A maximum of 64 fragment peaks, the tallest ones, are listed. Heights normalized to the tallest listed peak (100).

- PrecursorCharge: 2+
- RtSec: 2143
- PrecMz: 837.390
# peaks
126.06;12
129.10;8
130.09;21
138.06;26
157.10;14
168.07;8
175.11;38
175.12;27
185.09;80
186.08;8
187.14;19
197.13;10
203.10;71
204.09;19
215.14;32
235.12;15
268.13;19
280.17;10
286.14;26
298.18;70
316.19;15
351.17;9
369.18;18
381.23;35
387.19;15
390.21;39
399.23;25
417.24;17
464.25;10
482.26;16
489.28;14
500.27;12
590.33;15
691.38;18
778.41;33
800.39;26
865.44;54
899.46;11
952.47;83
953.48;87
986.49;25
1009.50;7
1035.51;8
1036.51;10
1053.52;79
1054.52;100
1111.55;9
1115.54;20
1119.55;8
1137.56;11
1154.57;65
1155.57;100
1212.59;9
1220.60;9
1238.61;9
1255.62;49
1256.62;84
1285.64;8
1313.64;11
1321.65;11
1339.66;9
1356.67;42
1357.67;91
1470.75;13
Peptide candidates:
#1 GDDTGLESVSSSGTPHK 0.90
Modified residues: none; Calculated monoisotopic mass: 1672.7540 Da; Cleavages seen: 6 of 16; Source protein: Rap1 GTPase-activating protein 1 (Rap1gap, A2ALS5); Location: 587-603; Taxon: Mus musculus; Observed mass: 1672.765 Da; Termini: one end was not made by the enzyme
Labelled peaks:
381.23: y3
800.39: y8
899.46: y9
986.49: y10
1115.54: y11
1285.64: y13
129.10: y1-H2O
130.09: y1-NH3

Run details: Conditions of this sample: organism: Mus musculus; material: brain; treatment: sialidase. Cleavage enzyme: trypsin. Note that the data were acquired on Orbitrap Fusion Lumos with HCD fragmentation.